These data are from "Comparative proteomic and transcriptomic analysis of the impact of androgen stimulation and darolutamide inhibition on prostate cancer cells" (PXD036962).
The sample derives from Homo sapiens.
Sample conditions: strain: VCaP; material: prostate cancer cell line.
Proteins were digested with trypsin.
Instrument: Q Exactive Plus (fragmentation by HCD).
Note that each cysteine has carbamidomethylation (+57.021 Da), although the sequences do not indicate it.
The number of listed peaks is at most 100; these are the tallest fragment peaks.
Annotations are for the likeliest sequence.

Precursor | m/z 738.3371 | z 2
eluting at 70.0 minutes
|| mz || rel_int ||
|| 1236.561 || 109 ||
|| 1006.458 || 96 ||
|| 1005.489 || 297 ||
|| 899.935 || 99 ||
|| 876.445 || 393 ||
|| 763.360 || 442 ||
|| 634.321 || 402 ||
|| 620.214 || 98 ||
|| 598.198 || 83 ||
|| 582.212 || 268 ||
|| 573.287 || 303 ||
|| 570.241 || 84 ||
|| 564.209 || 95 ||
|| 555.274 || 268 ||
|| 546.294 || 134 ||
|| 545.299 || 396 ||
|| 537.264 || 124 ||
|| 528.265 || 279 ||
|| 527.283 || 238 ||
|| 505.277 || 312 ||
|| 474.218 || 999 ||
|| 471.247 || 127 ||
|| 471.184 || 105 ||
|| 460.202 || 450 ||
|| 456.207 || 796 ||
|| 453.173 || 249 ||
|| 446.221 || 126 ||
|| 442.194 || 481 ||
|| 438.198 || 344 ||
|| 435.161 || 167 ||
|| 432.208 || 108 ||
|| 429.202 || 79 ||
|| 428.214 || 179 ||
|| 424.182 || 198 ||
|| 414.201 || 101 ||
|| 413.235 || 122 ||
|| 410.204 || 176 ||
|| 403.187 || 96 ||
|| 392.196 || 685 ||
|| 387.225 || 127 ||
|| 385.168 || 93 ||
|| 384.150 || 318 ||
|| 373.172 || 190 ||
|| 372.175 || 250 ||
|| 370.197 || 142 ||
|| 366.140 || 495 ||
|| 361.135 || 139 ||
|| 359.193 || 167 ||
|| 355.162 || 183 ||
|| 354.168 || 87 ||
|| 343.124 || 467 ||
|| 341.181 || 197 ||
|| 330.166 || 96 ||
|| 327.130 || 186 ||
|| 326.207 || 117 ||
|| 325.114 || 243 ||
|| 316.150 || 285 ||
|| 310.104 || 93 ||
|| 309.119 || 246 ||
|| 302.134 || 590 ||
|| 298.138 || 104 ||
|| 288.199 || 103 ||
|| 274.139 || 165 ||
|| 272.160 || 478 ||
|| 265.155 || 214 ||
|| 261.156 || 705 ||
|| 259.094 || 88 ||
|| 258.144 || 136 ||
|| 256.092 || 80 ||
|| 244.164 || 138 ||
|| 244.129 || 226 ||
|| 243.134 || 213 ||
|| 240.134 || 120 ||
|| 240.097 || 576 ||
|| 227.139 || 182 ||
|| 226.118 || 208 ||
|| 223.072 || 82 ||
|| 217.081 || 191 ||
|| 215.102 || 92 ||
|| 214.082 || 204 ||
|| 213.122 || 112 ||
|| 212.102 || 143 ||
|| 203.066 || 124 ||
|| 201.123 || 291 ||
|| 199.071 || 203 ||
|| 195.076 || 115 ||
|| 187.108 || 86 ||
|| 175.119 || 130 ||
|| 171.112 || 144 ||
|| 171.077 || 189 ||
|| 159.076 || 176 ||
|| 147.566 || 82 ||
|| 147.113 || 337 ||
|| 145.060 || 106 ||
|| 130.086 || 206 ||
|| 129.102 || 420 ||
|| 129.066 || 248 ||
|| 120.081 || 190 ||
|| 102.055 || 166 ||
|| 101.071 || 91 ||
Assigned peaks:
y2	261.156
y3	392.196
b2	240.097
b4-H2O	366.140
y6	763.360
y1-H2O	129.102
y5	634.321
y7	876.445
y1	147.113
b4	384.150
y4	505.277
y8	1005.489
b6-H2O	582.212
ELE internal	372.175
b5-H2O	453.173
b3-H2O	309.119
y2-NH3	244.129
y1-NH3	130.086
b3	327.130
immonium E	102.055
a2	212.102
SGSE internal	361.135
y11	1236.561
b5	471.184
SEL internal	330.166
b3-NH3	310.104
immonium Q	101.071
ELE-H2O internal	354.168
b2-NH3	223.072
Suggested sequence: [-17.0265]-QQSGSELEELMNK
ID confidence: near certain
PTMs: cyclisation to pyroglutamate on the N-terminus
Chemical formula: C60H98N16O25S
Calculated mass: 1474.6610 Da
Explained intensity: 36%
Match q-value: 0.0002
Species: Homo sapiens
Residues whose order the peaks leave open: Q1-Q2